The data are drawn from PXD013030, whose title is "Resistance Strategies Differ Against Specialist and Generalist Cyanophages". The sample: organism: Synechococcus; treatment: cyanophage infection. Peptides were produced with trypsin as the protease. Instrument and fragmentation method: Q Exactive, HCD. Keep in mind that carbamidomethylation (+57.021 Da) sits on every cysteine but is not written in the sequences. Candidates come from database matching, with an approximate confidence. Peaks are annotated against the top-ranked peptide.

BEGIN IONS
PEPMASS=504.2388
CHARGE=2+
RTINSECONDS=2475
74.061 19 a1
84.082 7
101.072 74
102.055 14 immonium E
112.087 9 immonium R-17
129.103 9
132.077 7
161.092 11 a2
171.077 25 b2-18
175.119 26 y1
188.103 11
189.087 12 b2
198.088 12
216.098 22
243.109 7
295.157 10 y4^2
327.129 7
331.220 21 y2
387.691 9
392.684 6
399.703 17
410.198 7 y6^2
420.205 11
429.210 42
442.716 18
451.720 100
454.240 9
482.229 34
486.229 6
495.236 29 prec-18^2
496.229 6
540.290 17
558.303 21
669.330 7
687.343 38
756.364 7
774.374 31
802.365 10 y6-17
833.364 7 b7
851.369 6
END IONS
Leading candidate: TSTEEERR (prob. 90%)
Modified residues: none; Theoretical neutral mass: 1006.4680 Da; Intensity explained: 27%; Measured neutral mass: 1006.463 Da; Order not fixed by the main ion series: T1-S2, T3-E4